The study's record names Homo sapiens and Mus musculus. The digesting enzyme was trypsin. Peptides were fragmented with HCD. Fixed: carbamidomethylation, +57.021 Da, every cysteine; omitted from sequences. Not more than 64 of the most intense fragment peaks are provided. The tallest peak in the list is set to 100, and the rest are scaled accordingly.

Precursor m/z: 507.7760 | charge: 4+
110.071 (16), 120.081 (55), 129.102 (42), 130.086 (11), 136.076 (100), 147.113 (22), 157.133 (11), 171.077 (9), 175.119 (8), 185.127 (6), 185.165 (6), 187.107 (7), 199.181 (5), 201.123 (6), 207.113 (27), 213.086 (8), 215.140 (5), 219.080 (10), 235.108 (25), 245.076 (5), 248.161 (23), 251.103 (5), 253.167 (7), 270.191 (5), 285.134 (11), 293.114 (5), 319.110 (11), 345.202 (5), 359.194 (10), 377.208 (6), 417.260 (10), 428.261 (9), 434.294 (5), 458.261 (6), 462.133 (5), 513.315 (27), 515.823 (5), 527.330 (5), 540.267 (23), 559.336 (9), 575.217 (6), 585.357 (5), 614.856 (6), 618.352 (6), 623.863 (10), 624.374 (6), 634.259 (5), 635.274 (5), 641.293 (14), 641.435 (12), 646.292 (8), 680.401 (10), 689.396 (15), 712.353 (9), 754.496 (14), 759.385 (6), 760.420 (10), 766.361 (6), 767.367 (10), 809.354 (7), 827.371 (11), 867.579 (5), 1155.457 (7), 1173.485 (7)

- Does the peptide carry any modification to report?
  None to report.

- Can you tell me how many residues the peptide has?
  17 amino acid residues.

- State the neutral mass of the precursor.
  2027.075 Da, from (m/z − 1.00728) × 4.

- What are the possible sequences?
  QQHSSTLESYLIKPIQR (0.99)

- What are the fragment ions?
  imm. Y 136.08
y4 513.32
imm. H 110.07
y6 754.50
y10^2+ 623.86
y11^2+ 680.40
y9^2+ 559.34
y1 175.12
y5-NH3 624.37
y10-H2O^2+ 614.86
y8^2+ 515.82
y7^2+ 434.29
y7 867.58